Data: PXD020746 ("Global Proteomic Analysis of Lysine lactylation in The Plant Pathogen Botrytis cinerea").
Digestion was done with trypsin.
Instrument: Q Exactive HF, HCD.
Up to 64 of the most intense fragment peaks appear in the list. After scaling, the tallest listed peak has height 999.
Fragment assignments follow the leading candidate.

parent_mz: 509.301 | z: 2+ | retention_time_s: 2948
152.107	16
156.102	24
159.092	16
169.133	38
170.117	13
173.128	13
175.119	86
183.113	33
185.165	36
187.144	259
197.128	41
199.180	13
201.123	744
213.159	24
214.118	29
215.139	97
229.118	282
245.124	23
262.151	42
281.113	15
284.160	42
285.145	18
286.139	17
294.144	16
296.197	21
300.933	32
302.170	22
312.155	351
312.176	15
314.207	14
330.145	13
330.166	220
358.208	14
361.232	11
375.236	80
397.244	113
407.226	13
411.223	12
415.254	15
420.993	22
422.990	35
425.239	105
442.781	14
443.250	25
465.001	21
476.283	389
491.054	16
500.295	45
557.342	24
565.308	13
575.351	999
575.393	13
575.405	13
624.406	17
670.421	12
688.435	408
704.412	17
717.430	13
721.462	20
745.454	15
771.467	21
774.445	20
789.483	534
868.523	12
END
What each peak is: y1 (175.119) | y2 (262.151) | y3 (375.236) | y4 (476.283) | y5 (575.351) | y6 (688.435) | y7 (789.483) | b2 (229.118) | b3 (330.166) | b4 (443.250) | y2-NH3 (245.124) | y3-NH3 (358.208) | y5-H2O (557.342) | y6-H2O (670.421) | y7-H2O (771.467) | y8-H2O^2+ (442.781) | b3-H2O (312.155) | b4-H2O (425.239) | a2 (201.123) | a3 (302.170) | a4 (415.254) | precursor-H2O^2+ (500.295) | int. IV-CO (185.165) | int. LT-CO (187.144) | int. LT-H2O (197.128) | int. IV (213.159) | int. LT (215.139) | int. TIV-H2O (296.197) | int. TIV (314.207)
Putative peptide: DLTIVTLSR 99%
Formula: C44H80N12O15
Share of listed intensity explained: 87%
Bonds covered: 7 of 8
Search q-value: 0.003
Measured neutral mass: 1016.587 Da